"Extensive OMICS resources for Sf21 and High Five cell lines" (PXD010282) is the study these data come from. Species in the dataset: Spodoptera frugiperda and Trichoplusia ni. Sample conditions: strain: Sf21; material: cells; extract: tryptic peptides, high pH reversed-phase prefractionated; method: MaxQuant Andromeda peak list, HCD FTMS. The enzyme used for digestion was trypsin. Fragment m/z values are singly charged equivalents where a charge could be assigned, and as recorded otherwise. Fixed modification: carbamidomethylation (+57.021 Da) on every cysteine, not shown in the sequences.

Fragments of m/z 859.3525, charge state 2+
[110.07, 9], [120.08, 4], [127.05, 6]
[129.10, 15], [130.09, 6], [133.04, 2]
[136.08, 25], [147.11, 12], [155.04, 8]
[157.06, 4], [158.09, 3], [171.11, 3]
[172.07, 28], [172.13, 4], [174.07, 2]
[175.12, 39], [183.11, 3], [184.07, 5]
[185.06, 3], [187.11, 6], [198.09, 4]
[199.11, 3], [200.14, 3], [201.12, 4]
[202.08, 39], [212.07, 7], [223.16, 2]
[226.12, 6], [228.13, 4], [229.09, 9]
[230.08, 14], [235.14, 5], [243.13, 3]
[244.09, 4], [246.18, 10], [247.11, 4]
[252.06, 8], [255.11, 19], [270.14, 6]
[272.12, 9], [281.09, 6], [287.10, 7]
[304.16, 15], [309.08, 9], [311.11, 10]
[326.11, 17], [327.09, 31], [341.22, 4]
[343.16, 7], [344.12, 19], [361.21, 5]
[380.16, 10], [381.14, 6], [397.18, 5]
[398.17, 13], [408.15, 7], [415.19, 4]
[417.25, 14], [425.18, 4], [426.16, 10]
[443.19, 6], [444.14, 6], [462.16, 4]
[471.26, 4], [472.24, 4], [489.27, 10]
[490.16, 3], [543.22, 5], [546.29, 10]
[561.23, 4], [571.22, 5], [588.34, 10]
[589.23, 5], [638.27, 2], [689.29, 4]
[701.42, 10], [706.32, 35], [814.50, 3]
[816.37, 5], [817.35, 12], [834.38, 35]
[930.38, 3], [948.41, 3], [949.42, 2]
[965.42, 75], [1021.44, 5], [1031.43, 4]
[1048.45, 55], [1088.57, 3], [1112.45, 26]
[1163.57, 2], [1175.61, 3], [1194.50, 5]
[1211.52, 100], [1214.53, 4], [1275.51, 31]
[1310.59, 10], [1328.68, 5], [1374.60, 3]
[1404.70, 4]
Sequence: GNGDVYM[+15.9949]MQCELER
Probability: 99%
Explained intensity: 63%
Cleavages seen: 12 of 13
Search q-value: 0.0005
Measured neutral mass: 1716.690 Da
Residues whose order the peaks leave open: G1-N2
Peak assignments:
175.12 → y1+ +R
304.16 → y2+ +E
417.25 → y3+ +L
546.29 → y4+ +E
706.32 → y5+ +C
834.38 → y6+ +Q
965.42 → y7+ +M
1112.45 → y8+ +M[+15.9949]
1275.51 → y9+ +Y
638.27 → y9++
172.07 → b2+ +GN
229.09 → b3+ +G
344.12 → b4+ +D
443.19 → b5+ +V
158.09 → y1-NH3+
689.29 → y5-NH3+
816.37 → y6-H2O+
817.35 → y6-NH3+
1048.45 → y8-CH4SO+
1211.52 → y9-CH4SO+
1310.59 → y10-CH4SO+
155.04 → b2-NH3+
212.07 → b3-NH3+
326.11 → b4-H2O+
327.09 → b4-NH3+
425.18 → b5-H2O+
426.16 → b5-NH3+
589.23 → b6-NH3+
415.19 → a5+
243.13 → int(EL)
272.12 → int(GDV)
287.10 → int(NGD)
311.11 → int(YM[+15.9949])
133.04 → imm. C(cam)
136.08 → imm. Y